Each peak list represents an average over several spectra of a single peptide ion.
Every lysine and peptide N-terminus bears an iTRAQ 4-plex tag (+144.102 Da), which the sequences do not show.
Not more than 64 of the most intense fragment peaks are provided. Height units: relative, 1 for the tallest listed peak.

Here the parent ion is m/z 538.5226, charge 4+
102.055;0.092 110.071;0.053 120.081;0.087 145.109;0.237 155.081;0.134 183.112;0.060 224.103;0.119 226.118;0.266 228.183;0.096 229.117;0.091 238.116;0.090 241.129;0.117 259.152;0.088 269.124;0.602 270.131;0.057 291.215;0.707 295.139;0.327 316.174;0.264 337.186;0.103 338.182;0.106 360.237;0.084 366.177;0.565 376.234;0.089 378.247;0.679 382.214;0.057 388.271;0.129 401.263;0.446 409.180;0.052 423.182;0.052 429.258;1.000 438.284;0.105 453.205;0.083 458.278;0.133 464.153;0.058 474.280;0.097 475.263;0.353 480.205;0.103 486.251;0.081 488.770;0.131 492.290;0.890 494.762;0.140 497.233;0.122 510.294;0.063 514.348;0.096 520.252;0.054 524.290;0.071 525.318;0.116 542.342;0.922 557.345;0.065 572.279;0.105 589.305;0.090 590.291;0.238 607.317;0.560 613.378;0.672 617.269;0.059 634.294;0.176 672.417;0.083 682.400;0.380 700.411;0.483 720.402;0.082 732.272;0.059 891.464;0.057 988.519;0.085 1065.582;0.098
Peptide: NGILASPQS(+79.97)APGNLDNSK, 75%; NGILAS(+79.97)PQSAPGNLDNSK, 25%
The peaks do not settle the modification site.
Peak identities, taking the likeliest candidate: 429.258 [b3], 542.342 [b4], 492.290 [y3], 291.215 [y1], 378.247 [y2], 613.378 [b5], 269.124 [internal PGN], 607.317 [y4], 700.411 [b6], 401.263 [a3], 682.400 [b6-H2O], 475.263 [y3-NH3], 226.118 [internal PQ], 316.174 [b2], 590.291 [y4-NH3], 145.109 [intact tag], 494.762 [y8^2], 155.081 [internal PG], 497.233 [internal PGNLD], 525.318 [b4-NH3], 1065.582 [b10-H3PO4], 474.280 [y3-H2O], 514.348 [a4], 229.117 [internal LD], 589.305 [y4-H2O], 259.152 [b1], 988.519 [y8], 360.237 [y2-H2O], 672.417 [a6], 720.402 [y5], 486.251 [y8-NH3^2], 464.153 [internal PQS(+79.97)A], 891.464 [y7], 382.214 [internal PGNL], 270.131 [internal PGN iso1]

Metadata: The sample was taken from Mus musculus. Fragmentation technique: HCD.